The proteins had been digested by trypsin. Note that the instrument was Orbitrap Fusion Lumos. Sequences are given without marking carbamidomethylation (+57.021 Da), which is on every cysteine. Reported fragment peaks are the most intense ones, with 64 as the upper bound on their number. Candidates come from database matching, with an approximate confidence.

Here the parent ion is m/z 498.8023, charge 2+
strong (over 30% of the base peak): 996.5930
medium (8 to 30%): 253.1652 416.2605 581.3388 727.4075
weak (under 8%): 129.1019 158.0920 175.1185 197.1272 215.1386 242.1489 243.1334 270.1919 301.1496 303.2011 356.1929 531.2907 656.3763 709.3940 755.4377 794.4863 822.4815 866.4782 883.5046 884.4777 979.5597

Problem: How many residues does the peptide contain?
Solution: Length: 8 residues.

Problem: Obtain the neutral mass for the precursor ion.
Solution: Take the m/z, subtract 1.00728, multiply what remains by 2, and you get 995.590 Da.

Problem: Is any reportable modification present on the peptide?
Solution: No, nothing to report.

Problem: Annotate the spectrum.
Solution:
ion	m/z
y1 +R	175.1185
y3 +QL	416.2605
y4 +D	531.2907
y6 +PV	727.4075
y7 +R	883.5046
b2 +LR	270.1919
b5 +PVD	581.3388
b6 +Q	709.3940
b7 +L	822.4815
y1-NH3	158.0920
y7-NH3	866.4782
b2-NH3	253.1652
a7	794.4863
prec	996.5930

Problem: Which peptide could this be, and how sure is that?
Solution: {"LRPVDQLR": 0.99}

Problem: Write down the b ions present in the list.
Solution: b2, b5, b6 and b7.